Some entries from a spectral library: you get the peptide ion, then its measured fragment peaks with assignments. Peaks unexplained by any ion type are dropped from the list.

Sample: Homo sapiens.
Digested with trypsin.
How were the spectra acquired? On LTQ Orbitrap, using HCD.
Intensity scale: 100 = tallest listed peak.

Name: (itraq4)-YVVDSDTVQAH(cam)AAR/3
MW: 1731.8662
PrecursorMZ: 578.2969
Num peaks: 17
136.076 52 immonium Y
145.108 42 intact tag
158.092 31 y1-NH3
175.119 91 y1
246.156 13 y2
308.176 17 b1
317.193 35 y3
407.243 22 b2
506.312 23 b3
511.273 97 y4
582.309 100 y5
621.340 60 b4
663.822 13 y12 2+
693.341 36 y6-NH3
708.367 17 b5
710.369 97 y6
823.398 30 b6
Probability: 90%